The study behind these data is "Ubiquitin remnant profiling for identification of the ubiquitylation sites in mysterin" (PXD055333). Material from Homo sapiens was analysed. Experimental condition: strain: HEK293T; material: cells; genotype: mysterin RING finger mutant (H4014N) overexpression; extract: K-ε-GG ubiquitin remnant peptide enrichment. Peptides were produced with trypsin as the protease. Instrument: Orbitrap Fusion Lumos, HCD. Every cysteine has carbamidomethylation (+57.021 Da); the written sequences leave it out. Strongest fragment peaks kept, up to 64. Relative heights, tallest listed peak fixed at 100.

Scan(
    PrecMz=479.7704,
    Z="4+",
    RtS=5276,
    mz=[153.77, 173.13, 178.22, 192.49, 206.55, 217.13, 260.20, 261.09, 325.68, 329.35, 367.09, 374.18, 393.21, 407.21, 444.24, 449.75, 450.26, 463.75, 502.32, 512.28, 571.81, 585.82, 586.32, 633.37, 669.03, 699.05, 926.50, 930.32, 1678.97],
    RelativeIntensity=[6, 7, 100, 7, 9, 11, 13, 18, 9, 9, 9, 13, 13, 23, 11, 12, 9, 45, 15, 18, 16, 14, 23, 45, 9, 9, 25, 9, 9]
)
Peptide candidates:
* RK(+114.04)HNYLPFIMELLK: 0.99
Mods: a diglycine remnant of ubiquitin on K2
Error: +1.2 ppm
Intensity explained: 46%
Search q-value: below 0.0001
Taxon: Homo sapiens
Fragment assignments:
260.20  y2
261.09  internal ME
325.68  b4²⁺
374.18  internal IME
407.21  b5²⁺
463.75  b6²⁺
502.32  y4
512.28  b7²⁺
585.82  b8²⁺
633.37  y5
926.50  b6